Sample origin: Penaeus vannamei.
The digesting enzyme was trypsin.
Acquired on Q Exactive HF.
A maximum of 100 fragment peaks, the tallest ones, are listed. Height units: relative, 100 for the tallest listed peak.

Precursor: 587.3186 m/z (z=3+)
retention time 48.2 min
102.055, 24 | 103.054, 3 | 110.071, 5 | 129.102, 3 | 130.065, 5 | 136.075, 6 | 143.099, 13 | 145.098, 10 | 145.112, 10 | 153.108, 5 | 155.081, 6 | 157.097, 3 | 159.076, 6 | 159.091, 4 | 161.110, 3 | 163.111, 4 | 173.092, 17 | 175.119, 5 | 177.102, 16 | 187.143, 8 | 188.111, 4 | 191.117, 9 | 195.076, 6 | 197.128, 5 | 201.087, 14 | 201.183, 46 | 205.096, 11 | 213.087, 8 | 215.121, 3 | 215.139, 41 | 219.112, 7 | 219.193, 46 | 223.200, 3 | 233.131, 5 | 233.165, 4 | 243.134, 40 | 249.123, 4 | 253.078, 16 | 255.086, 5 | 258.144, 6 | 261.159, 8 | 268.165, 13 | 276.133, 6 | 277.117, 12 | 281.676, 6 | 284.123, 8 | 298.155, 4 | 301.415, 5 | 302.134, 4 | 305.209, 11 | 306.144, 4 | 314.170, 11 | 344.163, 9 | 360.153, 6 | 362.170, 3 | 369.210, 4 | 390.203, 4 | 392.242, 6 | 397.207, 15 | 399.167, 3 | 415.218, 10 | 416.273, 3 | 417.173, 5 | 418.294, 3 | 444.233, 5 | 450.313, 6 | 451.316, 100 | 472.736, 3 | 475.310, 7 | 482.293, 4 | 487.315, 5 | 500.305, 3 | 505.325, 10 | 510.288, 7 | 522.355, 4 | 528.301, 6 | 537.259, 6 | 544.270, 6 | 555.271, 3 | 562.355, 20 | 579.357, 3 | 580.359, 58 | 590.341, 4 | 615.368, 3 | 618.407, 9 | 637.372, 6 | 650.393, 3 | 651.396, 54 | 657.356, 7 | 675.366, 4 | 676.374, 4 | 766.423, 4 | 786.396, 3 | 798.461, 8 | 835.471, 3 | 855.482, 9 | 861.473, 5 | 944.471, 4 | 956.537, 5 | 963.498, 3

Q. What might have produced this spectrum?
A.
* LEATLFETGFAEK(itraq8), probability 99%

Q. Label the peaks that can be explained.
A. {"E immonium": 102.06, "int(AT-28)": 145.10, "int(AT-18)": 155.08, "int(TG)": 159.08, "int(AT)": 173.09, "int(GF-28)": 177.10, "int(FA-28)": 191.12, "int(EA)": 201.09, "int(GF)": 205.10, "a2": 215.14, "int(FA)": 219.11, "int(LF-28)": 233.17, "b2": 243.13, "int(FE-28)": 249.12, "int(LF)": 261.16, "int(GFA)": 276.13, "int(FE)": 277.12, "y2-18(2+)": 281.68, "int(EAT-18)": 284.12, "int(EAT)": 302.13, "whole tag": 305.21, "int(TGF)": 306.14, "b3": 314.17, "int(LFE)": 390.20, "b4-18": 397.21, "b4": 415.22, "y1": 451.32, "a5": 500.31, "b5-18": 510.29, "b5": 528.30, "y2-18": 562.36, "y2": 580.36, "y3": 651.40, "b6-18": 657.36, "b6": 675.37, "b7-18": 786.40, "y4": 798.46, "y5": 855.48, "b9-18": 944.47, "y6": 956.54}

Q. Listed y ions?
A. y1, y2, y3, y4, y5 and y6.

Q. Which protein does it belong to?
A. Putative fatty aldehyde dehydrogenase-like (C7M84_006537, A0A423TET4), residues 57 to 69.